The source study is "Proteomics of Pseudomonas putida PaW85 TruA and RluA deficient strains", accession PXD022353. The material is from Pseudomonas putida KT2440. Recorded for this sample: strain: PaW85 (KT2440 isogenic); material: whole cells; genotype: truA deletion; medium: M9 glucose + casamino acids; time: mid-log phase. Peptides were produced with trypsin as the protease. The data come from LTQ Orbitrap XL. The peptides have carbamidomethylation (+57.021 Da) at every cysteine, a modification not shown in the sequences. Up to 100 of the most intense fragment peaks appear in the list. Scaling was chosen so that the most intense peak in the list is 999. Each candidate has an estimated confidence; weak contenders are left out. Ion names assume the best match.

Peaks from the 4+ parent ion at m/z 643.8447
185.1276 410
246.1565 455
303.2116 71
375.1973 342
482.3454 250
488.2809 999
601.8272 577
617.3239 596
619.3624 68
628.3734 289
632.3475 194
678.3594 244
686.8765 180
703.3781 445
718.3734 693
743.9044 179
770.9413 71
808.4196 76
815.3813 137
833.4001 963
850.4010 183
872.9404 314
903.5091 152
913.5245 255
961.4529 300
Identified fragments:
246.1565 y2
375.1973 y3
488.2809 y4
617.3239 y5
718.3734 y6
833.4001 y7
961.4529 y9
482.3454 b4
628.3734 b11++
770.9413 b14++
815.3813 y7-H2O
619.3624 b11-H2O++
Plausible peptides:
1. RVILSKENTTIIDGAGADTEIEAR: 0.90
Mods: none | Matched intensity: 61% | Source protein: Chaperonin GroEL (groEL, Q88N55) | Position in protein: 322-345 | Taxon: Pseudomonas putida | Measured neutral mass: 2571.350 Da | Order not fixed by the main ion series: R1-L4, S5-I11, I12-G14, G16-A17, A23-R24